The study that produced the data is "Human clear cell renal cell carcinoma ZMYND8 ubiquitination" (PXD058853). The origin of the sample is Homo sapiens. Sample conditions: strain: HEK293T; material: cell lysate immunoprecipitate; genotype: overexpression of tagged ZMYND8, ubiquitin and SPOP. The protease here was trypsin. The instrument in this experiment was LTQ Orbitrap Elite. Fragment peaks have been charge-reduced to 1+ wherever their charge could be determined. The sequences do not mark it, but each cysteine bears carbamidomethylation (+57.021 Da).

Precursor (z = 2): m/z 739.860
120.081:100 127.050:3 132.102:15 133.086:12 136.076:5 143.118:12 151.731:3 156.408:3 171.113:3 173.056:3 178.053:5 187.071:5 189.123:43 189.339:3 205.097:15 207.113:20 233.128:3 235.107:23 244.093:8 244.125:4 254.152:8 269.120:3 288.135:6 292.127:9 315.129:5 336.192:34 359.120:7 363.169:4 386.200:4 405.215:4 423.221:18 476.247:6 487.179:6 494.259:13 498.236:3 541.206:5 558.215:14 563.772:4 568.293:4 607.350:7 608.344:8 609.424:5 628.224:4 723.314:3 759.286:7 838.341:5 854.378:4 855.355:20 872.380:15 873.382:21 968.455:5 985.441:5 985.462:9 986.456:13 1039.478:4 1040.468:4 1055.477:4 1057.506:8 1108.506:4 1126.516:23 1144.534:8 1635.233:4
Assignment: GDADQASNILASFGL
Est. probability: 0.99
Runners-up: none
Modifications: none; Chemical formula: C63H99N17O24; Protein match: Matrin-3 (MATR3, P43243); Position in protein: 103-117; Taxon: Homo sapiens; Precursor neutral mass: 1477.705 Da; Termini: one end was not made by the enzyme; Order not shown by the fragments: G1-D2, S7-N8
Peaks accounted for: 120.081 is imm F | 189.123 is y2 | 336.192 is y3 | 1126.516 is b12-NH3 | 235.107 is int(SF) | 207.113 is int(SF-CO) | 855.355 is b9-NH3 | 423.221 is y4 | 132.102 is y1 | 205.097 is int(FG) | 872.380 is b9 | 558.215 is b6 | 494.259 is y5 | 985.462 is b10 | 292.127 is int(SFG) | 244.093 is b3 | 759.286 is b8 | 359.120 is b4 | 607.350 is y6 | 476.247 is y5-H2O | 487.179 is b5 | 315.129 is int(ADQ) | 187.071 is int(DA) | 628.224 is b7-NH3 | 1039.478 is b11-NH3 | 854.378 is b9-H2O | 405.215 is y4-H2O | 363.169 is int(ASFG) | 171.113 is y2-H2O | 173.056 is b2